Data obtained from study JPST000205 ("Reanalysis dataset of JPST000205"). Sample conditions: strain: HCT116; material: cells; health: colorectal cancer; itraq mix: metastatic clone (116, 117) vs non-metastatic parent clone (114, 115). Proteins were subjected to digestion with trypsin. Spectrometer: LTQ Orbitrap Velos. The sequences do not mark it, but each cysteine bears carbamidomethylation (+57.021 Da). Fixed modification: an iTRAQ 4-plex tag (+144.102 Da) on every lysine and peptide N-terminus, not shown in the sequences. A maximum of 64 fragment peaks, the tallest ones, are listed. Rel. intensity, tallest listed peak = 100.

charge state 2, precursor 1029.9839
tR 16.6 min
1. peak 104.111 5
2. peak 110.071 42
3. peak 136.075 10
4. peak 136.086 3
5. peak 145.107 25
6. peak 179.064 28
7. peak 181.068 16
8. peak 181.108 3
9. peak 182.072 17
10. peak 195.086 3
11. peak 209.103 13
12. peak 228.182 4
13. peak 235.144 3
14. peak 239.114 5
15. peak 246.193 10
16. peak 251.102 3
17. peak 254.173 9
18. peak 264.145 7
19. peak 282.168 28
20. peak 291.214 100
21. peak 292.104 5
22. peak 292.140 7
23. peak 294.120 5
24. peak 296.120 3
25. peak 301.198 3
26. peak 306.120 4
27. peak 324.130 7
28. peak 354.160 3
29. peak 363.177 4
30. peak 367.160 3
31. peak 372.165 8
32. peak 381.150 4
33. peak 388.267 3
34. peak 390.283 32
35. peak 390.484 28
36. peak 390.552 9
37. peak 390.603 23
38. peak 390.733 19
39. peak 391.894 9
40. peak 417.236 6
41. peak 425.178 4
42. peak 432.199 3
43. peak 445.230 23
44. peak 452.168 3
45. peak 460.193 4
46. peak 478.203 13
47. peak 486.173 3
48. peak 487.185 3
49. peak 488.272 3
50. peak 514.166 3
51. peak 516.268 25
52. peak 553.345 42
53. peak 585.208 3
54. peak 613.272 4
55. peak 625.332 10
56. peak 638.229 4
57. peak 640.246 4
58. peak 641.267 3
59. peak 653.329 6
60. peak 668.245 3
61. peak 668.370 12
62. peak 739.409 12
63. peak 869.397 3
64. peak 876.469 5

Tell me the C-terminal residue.
That is lysine (K).

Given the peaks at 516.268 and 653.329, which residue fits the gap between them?
The residue matching the gap of 137.061 is histidine (H), residue mass 137.059.

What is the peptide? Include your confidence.
HYAHTDCPGHADYVK
Reliability: almost certain

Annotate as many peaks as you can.
110.071 → Imm-H
136.075 → Imm-Y
145.107 → cleaved tag
181.108 → AH-CO internal
195.086 → GH internal
209.103 → AH internal
239.114 → HT internal
254.173 → a1
282.168 → b1
291.214 → y1
292.140 → PGH internal
324.130 → HAD internal
363.177 → PGHA internal
372.165 → YAH internal
381.150 → GHAD internal
390.283 → y2
417.236 → a2
425.178 → AHTD internal
445.230 → b2
452.168 → CPGH internal
478.203 → PGHAD internal
487.185 → HADY internal
488.272 → a3
514.166 → HTDC internal
516.268 → b3
553.345 → y3
625.332 → a4
641.267 → PGHADY internal
653.329 → b4
668.370 → y4
739.409 → y5
869.397 → b6
876.469 → y6

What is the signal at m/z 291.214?
The annotation at m/z 291.214 is y1, which stands for the last residue (K), charge 1+.

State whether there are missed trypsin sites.
None.